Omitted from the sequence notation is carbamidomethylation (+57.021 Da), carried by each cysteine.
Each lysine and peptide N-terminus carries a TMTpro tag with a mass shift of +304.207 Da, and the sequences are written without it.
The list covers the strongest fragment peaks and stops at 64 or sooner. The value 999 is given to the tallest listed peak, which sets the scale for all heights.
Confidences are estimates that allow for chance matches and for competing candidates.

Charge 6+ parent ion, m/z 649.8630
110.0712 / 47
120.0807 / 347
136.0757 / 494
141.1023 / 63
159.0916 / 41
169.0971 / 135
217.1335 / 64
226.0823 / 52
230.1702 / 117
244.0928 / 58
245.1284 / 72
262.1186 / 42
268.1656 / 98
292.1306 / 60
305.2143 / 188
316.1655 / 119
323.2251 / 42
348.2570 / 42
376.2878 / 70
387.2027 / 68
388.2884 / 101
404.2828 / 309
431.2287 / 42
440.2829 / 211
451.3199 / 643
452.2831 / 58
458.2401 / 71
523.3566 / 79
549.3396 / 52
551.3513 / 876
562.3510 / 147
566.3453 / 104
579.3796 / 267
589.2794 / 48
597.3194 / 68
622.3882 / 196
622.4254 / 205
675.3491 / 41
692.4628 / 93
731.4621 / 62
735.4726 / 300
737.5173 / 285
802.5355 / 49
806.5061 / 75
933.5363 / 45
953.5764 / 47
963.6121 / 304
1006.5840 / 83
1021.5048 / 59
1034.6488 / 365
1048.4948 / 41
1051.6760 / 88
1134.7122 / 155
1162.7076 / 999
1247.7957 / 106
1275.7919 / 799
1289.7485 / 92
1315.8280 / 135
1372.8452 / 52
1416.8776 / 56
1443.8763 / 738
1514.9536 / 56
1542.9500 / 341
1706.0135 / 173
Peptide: KPEAQLPAVYPFAAAMYQNELFNLQK [0.99]
Formula: C163[13C]21H284N36[15N]6O47S; Calculated mass: 3893.1371 Da; Error: -0.7 ppm; Matched intensity: 68%; Measured neutral mass: 3893.134 Da; Stretches of unproven order: P2-E3, P11-L21
Annotated peaks: y1 at 451.3199, y2 at 579.3796, y3 at 692.4628, y4 at 806.5061, y5 at 953.5764, b1 at 737.5173, b3 at 963.6121, b4 at 1034.6488, b5 at 1162.7076, b6 at 1275.7919, b7 at 1372.8452, b8 at 1443.8763, b9 at 1542.9500, b10 at 1706.0135, y2-17 at 562.3510, a5 at 1134.7122, a6 at 1247.7957, a9 at 1514.9536, internal PA-28 at 141.1023, internal PA at 169.0971, internal PF-28 at 217.1335, internal NE-18 at 226.0823, internal NE at 244.0928, internal PF at 245.1284, internal FN at 262.1186, internal PAV at 268.1656, internal YQ at 292.1306, internal PFA at 316.1655, internal PFAA at 387.2027, internal PAVY at 431.2287, internal PFAAA at 458.2401, internal PFAAAM at 589.2794, internal PAVYPF at 675.3491, imm F at 120.0807, imm Y at 136.0757, tag ion at 305.2143

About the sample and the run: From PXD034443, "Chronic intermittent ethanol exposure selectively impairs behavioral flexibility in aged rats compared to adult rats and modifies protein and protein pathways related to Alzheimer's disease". The specimen is from Rattus norvegicus. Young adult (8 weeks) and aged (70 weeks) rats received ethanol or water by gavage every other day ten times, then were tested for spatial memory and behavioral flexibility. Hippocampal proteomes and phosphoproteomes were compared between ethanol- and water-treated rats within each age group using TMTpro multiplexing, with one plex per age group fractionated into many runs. The protein sample was treated with trypsin for digestion. Mass spectrometer: Q Exactive HF.